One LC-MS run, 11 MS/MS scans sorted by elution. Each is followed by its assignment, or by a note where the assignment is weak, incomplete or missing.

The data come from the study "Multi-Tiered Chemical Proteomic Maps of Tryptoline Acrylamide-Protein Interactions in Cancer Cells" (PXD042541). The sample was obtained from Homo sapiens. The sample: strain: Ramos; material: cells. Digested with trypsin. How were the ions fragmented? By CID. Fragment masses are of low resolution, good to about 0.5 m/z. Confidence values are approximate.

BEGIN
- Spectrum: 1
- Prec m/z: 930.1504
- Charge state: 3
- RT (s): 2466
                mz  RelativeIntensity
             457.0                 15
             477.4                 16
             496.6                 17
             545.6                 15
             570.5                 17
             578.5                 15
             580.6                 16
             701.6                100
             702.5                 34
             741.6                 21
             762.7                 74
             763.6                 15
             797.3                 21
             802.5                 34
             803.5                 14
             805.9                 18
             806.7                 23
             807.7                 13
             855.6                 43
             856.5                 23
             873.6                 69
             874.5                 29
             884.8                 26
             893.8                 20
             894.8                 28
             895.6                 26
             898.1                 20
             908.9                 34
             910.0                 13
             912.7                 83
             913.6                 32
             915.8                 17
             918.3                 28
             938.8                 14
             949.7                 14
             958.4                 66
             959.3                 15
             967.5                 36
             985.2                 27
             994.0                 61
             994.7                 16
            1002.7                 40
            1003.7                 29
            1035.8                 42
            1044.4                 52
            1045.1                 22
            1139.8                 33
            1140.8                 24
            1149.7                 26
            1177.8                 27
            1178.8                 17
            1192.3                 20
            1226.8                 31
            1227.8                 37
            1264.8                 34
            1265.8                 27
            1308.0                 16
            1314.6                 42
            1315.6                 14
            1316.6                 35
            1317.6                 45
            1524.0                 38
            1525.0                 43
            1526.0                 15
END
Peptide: [+304.2071]-TATYN[+0.9840]GPPASPSLSHEATPLSQTR
ID confidence: toss-up, 60%
Other contenders: [+304.2071]-TATYNGPPASPSLSHEATPLSQTR picked at isotope +1 [long shot, 30%]
The extra dalton could be deamidation or an isotope peak.
From protein: MAP/microtubule affinity-regulating kinase 3 (MARK3, P27448)
Taxon: Homo sapiens
Neutral mass: 2787.429 Da
Peak assignments under the best match:
ion	m/z
b2	477.4
y10++	570.5
b3	578.5
y6	701.6
y6 isotope	702.5
b4	741.6
y14++	762.7
y15-H2O++	797.3
y7	802.5
y7 isotope	803.5
y15++	805.9
y8	873.6
y8 isotope	874.5
y18++	938.8
b16-H2O++	949.7
b17-H2O++	985.2
b17++	994.0
y9	1002.7
y9 isotope	1003.7
b18-H2O++	1035.8
b18++	1044.4
y10	1139.8
y10 isotope	1140.8
b20++	1149.7
y23++	1192.3
y11	1226.8
b23++	1308.0
y14	1524.0
y14 isotope	1525.0

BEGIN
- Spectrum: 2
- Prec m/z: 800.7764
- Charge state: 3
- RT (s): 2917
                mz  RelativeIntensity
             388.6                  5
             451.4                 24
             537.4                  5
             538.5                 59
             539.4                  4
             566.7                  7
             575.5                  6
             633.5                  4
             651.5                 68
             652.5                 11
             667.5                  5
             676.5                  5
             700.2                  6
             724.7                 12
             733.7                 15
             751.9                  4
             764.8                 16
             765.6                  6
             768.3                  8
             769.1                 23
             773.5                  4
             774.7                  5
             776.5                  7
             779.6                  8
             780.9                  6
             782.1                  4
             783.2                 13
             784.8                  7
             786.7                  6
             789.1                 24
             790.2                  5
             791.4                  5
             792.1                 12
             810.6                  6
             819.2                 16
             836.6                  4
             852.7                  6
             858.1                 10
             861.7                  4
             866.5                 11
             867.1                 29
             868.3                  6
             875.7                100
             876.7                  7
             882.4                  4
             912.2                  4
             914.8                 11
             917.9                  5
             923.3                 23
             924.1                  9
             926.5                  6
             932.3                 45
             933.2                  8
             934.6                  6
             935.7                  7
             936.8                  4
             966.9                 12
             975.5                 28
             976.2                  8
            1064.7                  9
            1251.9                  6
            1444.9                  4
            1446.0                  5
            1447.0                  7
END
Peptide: K[+304.2071]QDQPTFDNSGNILSK[+304.2071]
ID confidence: very likely, 85%
Other contenders: [+304.2071]-KQDQPTFDNSGNILSK[+304.2071] [long shot, 5%]
The peaks do not settle the modification site.
Modified residues: a TMTpro tag on K1 and a TMTpro tag on K16
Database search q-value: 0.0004
From protein: Nesprin-2 (SYNE2, Q8WXH0)
Taxon: Homo sapiens
Neutral mass: 2399.307 Da
Peak assignments under the best match:
ion	m/z
y1	451.4
y2	538.5
y2 isotope	539.4
b7++	575.5
y3	651.5
y3 isotope	652.5
b3	676.5
y10++	700.2
b10-H2O++	724.7
b10++	733.7
y4	764.8
y4 isotope	765.6
b12++	819.2
y5-NH3	861.7
b13-H2O++	866.5
b13++	875.7
b14-H2O++	923.3
b14++	932.3
y6	935.7
y6 isotope	936.8
b15++ or y15-H2O++	975.5
y9	1251.9

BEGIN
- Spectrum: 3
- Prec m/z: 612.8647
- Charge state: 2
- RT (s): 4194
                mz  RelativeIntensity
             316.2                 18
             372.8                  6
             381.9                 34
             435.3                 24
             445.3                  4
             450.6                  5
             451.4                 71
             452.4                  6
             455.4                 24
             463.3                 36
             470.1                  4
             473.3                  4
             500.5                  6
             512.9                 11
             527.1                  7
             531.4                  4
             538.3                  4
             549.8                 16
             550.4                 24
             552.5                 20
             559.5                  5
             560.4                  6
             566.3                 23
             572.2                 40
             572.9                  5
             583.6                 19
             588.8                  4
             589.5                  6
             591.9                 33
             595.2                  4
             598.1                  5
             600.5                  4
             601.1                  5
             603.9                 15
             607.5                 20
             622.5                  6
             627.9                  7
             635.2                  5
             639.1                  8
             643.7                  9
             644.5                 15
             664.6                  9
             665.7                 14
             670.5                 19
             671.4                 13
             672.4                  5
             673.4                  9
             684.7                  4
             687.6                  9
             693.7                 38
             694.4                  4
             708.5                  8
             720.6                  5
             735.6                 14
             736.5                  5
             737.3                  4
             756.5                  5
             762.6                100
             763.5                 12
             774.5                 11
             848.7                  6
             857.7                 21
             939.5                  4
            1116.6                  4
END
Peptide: SIDFPLTK[+304.2071]
ID confidence: near certain, 99%
Modified residues: a TMTpro tag on K8
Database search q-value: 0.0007
From protein: CAAX prenyl protease 1 homolog (ZMPSTE24, O75844)
Taxon: Homo sapiens
Neutral mass: 1223.715 Da
Peak assignments:
ion	m/z
b3	316.2
y4++	381.9
a4	435.3
b4-H2O	445.3
y1	451.4
y1 isotope	452.4
y5++	455.4
b4	463.3
y6++	512.9
y2	552.5
b5	560.4
precursor-H2O++	603.9
y3	665.7
b6	673.4
b7-H2O	756.5
y4	762.6
y4 isotope	763.5
b7	774.5

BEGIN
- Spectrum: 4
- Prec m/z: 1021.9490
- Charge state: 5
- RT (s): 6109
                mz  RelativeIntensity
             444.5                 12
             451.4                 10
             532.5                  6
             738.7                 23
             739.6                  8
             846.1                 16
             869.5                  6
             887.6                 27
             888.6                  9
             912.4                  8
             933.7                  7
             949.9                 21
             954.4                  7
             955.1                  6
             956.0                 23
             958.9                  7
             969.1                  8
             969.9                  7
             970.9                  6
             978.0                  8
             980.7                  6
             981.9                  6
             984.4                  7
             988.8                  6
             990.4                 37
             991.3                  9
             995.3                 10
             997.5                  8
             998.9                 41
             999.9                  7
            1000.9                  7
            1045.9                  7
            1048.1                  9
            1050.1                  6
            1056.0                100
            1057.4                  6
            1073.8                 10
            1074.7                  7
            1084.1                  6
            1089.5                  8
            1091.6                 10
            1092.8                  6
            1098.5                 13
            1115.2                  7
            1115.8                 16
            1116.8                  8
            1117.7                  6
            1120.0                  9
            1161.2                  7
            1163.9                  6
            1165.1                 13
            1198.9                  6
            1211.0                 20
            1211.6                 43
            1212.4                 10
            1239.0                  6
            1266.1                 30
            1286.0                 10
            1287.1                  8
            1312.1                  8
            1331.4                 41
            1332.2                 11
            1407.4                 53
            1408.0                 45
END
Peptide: [+304.2071]-GGLVGQAPMPVPEEK[+304.2071]EPASSPWASGEK[+304.2071]PPAGSEQDGWK[+304.2071] picked at isotope +1
ID confidence: very likely, 85%
Other contenders: none of these [long shot, 15%]
Modified residues: a TMTpro tag on the N-terminus, a TMTpro tag on K15, a TMTpro tag on K27 and a TMTpro tag on K38
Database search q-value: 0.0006
From protein: Death-inducer obliterator 1 (DIDO1, Q9BTC0)
Taxon: Homo sapiens
Neutral mass: 5104.709 Da (M+1 peak)
Peak assignments:
ion	m/z
b7++	444.5
y1	451.4
b3	532.5
y11++	738.7
b7	887.6
b7 isotope	888.6
b15++	1050.1
b9	1115.8
b9 isotope	1116.8
b18++	1198.9
b20++	1286.0

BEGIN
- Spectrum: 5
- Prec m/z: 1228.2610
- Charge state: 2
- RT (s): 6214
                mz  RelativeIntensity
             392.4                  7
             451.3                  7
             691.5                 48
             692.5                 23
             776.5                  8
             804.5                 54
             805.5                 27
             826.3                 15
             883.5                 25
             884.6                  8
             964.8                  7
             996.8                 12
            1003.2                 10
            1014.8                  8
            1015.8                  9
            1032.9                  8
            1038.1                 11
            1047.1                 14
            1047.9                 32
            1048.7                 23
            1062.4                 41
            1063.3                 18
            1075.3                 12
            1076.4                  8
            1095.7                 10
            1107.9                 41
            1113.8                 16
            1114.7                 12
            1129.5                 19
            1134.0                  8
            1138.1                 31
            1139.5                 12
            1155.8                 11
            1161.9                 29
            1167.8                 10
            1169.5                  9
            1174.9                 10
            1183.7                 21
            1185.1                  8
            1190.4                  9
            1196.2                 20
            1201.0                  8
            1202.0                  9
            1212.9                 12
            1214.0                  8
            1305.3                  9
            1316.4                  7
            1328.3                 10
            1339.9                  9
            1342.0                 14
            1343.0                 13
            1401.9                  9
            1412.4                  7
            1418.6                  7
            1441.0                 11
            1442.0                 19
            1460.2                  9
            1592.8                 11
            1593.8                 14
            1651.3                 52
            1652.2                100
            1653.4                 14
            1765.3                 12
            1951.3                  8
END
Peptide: [+304.2071]-SLGEIPIVESEIK[+304.2071]K[+304.2071] picked at isotope +1
ID confidence: near certain, 99%
Modified residues: a TMTpro tag on the N-terminus, a TMTpro tag on K13 and a TMTpro tag on K14
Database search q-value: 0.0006
From protein: Coatomer subunit beta (COPB1, P53618)
Taxon: Homo sapiens
Neutral mass: 2454.507 Da (M+1 peak)
Peak assignments:
ion	m/z
b1	392.4
y1	451.3
b4	691.5
b4 isotope	692.5
a5	776.5
b5	804.5
b5 isotope	805.5
y9++	826.3
y3	996.8
b7	1014.8
y4-H2O	1107.9
b8	1113.8
b8 isotope	1114.7
y5	1212.9
y5 isotope	1214.0
y6	1342.0
y6 isotope	1343.0
y7	1441.0
y9	1651.3

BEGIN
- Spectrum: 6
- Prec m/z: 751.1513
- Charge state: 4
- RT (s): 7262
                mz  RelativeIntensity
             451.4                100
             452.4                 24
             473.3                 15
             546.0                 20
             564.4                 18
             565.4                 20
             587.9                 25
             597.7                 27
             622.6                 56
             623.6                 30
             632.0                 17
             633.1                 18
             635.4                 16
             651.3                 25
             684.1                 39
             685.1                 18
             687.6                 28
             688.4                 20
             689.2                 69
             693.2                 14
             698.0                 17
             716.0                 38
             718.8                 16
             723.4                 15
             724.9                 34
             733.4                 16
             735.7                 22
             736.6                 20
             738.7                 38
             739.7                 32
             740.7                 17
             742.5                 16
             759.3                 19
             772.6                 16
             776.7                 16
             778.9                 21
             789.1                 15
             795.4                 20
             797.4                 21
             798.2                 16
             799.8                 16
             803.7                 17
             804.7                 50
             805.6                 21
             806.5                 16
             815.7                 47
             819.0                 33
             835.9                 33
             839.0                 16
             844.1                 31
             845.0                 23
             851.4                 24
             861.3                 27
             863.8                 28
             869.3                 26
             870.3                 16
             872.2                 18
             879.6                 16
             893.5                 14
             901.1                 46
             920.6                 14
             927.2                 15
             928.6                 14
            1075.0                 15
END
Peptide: [+304.2071]-WTLDASQSSLLETDGEQPSSLK[+304.2071] picked at isotope +1
ID confidence: toss-up, 60%
Other contenders: none of these [toss-up, 40%]
Neutral mass: 3000.576 Da (M+1 peak)
Peak assignments:
ion	m/z
y1	451.4
y1 isotope	452.4
y2 or a2	564.4
b3-H2O	687.6
y4	738.7
y12++	804.7
y5	835.9
y13++	861.3
b13++	869.3

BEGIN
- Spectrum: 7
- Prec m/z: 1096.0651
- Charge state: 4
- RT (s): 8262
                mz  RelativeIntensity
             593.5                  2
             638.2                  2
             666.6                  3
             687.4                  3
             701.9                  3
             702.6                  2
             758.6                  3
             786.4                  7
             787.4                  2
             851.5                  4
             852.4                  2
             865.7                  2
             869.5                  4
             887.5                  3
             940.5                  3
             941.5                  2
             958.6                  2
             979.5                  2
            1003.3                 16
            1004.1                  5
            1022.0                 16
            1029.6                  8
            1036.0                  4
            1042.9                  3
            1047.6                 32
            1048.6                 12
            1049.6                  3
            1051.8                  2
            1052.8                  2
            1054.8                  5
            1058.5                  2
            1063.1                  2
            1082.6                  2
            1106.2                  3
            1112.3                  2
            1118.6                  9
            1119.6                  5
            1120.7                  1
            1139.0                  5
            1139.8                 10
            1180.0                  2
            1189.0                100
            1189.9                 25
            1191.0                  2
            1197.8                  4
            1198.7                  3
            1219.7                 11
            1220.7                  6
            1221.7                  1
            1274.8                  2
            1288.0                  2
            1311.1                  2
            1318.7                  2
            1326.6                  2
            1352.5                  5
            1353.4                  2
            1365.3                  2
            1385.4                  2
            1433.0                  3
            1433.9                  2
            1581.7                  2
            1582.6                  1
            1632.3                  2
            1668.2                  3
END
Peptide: [+304.2071]-EQLSQLSLAGALDVPHAELVPTEC[+57.0215]QAVTAPVSSC[+57.0215]DLGGR picked at isotope +1
ID confidence: very likely, 85%
Other contenders: none of these [long shot, 15%]
Modified residues: a TMTpro tag on the N-terminus, carbamidomethylation on C24 and carbamidomethylation on C34
From protein: PAS domain-containing serine/threonine-protein kinase (PASK, Q96RG2)
Taxon: Homo sapiens
Neutral mass: 4380.231 Da (M+1 peak)
Peak assignments:
ion	m/z
y8	851.5
y8 isotope	852.4
y19++	1003.3
y10-H2O	1029.6
y10	1047.6
y10 isotope	1048.6
y11	1118.6
y11 isotope	1119.6
b20++	1189.0
y12	1219.7
y12 isotope	1220.7
b9	1274.8
b22++	1288.0
y13	1318.7
b23++	1352.5
b27++	1581.7

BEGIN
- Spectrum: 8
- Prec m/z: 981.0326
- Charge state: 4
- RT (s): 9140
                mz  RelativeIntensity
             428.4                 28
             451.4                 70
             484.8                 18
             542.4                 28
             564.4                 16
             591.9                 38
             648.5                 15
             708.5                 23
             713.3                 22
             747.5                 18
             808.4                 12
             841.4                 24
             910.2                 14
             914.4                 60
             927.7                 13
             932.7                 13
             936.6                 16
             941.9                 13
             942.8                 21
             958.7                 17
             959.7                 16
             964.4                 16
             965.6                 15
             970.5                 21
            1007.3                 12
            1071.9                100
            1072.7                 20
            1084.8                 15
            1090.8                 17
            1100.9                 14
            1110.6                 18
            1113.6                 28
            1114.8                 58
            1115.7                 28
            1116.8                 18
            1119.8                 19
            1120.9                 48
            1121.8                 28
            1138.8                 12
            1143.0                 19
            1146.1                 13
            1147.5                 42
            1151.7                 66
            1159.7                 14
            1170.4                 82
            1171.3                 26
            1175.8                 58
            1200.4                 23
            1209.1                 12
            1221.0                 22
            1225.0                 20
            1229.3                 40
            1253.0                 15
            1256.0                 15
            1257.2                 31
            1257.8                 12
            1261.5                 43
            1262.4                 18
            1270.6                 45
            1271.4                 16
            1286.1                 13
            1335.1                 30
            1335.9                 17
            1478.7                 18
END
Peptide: [+304.2071]-M[+15.9949]LLADQ[+0.9840]GQSWK[+304.2071]EEVVTVETWQEGSLK[+304.2071]
ID confidence: toss-up, 40%
Other contenders: [+304.2071]-M[+15.9949]LLADQGQ[+0.9840]SWK[+304.2071]EEVVTVETWQEGSLK[+304.2071] [toss-up, 40%]; [+304.2071]-M[+15.9949]LLADQGQSWK[+304.2071]EEVVTVETWQEGSLK[+304.2071] picked at isotope +1 [long shot, 5%]
From protein: Glutathione S-transferase P (GSTP1, P09211)
Taxon: Homo sapiens
Neutral mass: 3920.101 Da
Peak assignments under the best match:
ion	m/z
y1	451.4
y2	564.4
y4	708.5
b11++	942.8
b12++	1007.3
b13++	1071.9
y24+++	1119.8
b14++	1120.9
y7	1151.7
b15++	1170.4
b17++	1270.6
b18++	1335.1

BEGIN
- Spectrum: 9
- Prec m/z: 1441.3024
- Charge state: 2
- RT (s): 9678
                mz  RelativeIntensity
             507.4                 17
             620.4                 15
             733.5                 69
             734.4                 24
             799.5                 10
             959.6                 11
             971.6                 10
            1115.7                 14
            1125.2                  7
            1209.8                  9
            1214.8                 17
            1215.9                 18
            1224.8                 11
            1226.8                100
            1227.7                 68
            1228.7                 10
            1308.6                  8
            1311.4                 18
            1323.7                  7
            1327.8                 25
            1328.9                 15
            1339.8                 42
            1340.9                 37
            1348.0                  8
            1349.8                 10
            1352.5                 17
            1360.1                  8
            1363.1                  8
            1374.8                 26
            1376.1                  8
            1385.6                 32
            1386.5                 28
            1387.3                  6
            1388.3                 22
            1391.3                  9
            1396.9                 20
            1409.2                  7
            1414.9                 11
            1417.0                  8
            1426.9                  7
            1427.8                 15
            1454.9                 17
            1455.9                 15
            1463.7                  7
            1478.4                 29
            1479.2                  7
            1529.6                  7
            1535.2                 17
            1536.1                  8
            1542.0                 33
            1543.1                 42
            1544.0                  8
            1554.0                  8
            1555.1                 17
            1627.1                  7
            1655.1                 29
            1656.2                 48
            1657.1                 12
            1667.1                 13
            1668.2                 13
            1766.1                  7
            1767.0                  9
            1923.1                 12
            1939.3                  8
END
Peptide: [+304.2071]-SDLIPEGVVLVDIPGTGDFNSK[+304.2071] picked at isotope +1
ID confidence: near certain, 99%
Modified residues: a TMTpro tag on the N-terminus and a TMTpro tag on K22
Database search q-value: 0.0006
From protein: Nuclear GTPase SLIP-GC (NUGGC, Q68CJ6)
Taxon: Homo sapiens
Neutral mass: 2880.590 Da (M+1 peak)
Peak assignments:
ion	m/z
b2	507.4
b3	620.4
b4	733.5
b4 isotope	734.4
y4	799.5
b6	959.6
y6	971.6
b8	1115.7
y9-NH3	1209.8
b9	1214.8
y9	1226.8
y9 isotope	1227.7
b10	1327.8
b10 isotope	1328.9
y10	1339.8
y10 isotope	1340.9
b11	1426.9
y11	1454.9
y11 isotope	1455.9
b12	1542.0
y12	1554.0
a13	1627.1
b13	1655.1
y13	1667.1
y13 isotope	1668.2
y14	1766.1
y14 isotope	1767.0
a17	1939.3

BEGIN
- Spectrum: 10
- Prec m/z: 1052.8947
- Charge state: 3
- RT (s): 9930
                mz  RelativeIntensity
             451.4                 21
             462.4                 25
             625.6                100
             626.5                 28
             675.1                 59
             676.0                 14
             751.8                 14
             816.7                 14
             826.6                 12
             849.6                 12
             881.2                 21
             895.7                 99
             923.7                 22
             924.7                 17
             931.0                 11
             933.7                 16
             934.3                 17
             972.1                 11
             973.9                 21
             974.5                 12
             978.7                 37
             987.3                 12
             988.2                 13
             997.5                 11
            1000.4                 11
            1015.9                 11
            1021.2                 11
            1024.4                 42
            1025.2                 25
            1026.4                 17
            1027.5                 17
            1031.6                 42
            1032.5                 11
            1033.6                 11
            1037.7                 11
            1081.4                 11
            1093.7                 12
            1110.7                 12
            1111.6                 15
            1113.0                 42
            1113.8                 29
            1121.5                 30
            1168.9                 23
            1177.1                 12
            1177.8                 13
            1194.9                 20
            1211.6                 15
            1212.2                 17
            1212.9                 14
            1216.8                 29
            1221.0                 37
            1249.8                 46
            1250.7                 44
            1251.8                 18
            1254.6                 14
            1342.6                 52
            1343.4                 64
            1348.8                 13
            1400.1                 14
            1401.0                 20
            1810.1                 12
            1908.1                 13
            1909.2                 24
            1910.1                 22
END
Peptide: NIQVDEANLLTWQGLIVPDNPPYDK[+304.2071]
ID confidence: very likely, 90%
Modified residues: a TMTpro tag on K25
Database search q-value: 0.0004
From protein: Ubiquitin-conjugating enzyme E2 L3 (UBE2L3, P68036)
Taxon: Homo sapiens
Neutral mass: 3155.662 Da
Peak assignments:
ion	m/z
y1	451.4
y5++	462.4
y8++	625.6
y9++	675.1
y12++	816.7
y4	826.6
y5	923.7
y14++	973.9
b9	997.5
y15++	1024.4
y6	1037.7
b10-NH3	1093.7
b10	1110.7
b11	1211.6
y19-H2O++	1221.0
y8	1249.8
y8 isotope	1250.7
y9	1348.8
b17	1908.1

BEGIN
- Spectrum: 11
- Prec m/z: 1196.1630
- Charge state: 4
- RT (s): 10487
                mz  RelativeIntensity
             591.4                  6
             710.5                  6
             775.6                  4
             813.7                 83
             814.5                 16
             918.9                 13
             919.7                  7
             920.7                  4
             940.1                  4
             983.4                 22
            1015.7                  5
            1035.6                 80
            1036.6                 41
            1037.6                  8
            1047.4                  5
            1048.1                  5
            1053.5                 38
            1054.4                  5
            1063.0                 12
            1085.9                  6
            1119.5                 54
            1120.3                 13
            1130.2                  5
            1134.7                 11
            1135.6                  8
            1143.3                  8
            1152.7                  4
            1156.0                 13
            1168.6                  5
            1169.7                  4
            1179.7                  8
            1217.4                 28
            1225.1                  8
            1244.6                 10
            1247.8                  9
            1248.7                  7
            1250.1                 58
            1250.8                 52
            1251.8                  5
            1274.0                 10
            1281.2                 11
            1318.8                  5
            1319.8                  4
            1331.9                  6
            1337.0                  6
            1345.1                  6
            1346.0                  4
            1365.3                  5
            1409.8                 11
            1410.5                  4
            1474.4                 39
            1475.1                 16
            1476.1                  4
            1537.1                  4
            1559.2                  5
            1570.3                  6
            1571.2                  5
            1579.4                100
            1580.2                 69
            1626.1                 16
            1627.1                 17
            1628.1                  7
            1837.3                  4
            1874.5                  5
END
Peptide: DNK[+304.2071]IPSDLLDK[+304.2071]EFLPILQEEPLPPLALVPFTEEEQR
ID confidence: very likely, 90%
Modified residues: a TMTpro tag on K3 and a TMTpro tag on K11
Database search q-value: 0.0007
From protein: GRB10-interacting GYF protein 2 (GIGYF2, Q6Y7W6)
Taxon: Homo sapiens
Neutral mass: 4780.623 Da
Peak assignments:
ion	m/z
b4	775.6
y14++	813.7
y16++	918.9
y8	1035.6
y8 isotope	1036.6
b13++	1063.0
b14++	1119.5
y9	1134.7
y9 isotope	1135.6
y21++	1225.1
y10	1247.8
y10 isotope	1248.7
b28+++	1250.1
b17++	1281.2
y11	1318.8
y11 isotope	1319.8
b18++	1345.1
b19++	1409.8
y14	1626.1
y14 isotope	1627.1
b28++	1874.5